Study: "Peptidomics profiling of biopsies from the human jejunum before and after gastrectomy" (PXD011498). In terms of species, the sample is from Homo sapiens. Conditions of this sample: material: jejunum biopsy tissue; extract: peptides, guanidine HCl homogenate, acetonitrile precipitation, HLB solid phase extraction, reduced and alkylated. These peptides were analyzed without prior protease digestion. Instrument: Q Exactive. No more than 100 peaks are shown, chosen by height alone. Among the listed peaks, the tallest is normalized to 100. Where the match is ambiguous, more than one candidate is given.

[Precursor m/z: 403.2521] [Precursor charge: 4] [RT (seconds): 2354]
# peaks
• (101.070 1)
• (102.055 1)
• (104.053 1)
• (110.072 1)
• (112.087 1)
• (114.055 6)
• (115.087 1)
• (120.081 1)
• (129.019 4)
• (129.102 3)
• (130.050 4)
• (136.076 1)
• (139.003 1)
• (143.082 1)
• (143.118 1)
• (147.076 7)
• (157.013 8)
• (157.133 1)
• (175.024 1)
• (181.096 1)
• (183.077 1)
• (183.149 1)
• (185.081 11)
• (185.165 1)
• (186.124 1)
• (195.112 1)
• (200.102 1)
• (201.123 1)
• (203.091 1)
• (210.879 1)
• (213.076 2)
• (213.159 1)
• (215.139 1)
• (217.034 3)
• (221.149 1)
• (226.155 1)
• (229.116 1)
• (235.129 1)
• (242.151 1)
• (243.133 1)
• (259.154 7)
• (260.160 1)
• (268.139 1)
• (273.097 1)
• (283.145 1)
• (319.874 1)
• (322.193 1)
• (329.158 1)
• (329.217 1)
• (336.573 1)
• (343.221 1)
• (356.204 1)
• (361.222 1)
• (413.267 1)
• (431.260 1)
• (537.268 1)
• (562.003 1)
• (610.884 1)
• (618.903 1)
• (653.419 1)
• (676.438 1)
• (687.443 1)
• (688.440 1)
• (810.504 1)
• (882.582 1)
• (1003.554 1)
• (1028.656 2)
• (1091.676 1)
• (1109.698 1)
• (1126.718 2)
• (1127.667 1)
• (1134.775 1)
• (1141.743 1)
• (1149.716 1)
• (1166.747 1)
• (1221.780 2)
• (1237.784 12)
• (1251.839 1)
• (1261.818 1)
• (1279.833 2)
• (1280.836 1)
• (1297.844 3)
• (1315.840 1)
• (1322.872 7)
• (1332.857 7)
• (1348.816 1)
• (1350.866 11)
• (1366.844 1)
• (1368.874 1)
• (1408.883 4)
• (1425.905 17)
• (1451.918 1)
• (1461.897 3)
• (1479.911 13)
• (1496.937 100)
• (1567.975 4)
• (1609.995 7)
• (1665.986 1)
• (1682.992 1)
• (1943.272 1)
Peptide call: (ac)-AAQRLGKRVLSKLQ (prob. 90%)
PTMs: acetylation on the N-terminus | Calculated monoisotopic mass: 1608.9788 Da | Error: +0.3 ppm | Intensity explained: 60% | Bond coverage: 7 of 13 | From protein: Protein phosphatase 1 regulatory subunit 14A (PPP1R14A, Q96A00) | Protein positions: 2-15 | Precursor neutral mass: 1608.979 Da
Matched peaks: y13 (1496.937), y12 (1425.905), y13-17 (1479.911), prec (1609.995), y1 (147.076), b1 (114.055), y12-17 (1408.883), y1-17 (130.050), y11 (1297.844), y9 (1028.656), y11-18 (1279.833), y10 (1141.743), imm. Q (101.070), int(AQR) (356.204), y11-18 13C (1280.836), int(LS) (201.123), y7-18^2 (413.267), int(AQ) (200.102), y6 (687.443), y2-17 (243.133), int(VL-28) (185.165), imm. R-17 (112.087), b4^2 (235.129), int(GK) (186.124), int(LSK) (329.217), int(VL) (213.159), y6 13C (688.440), y2-18 (242.151)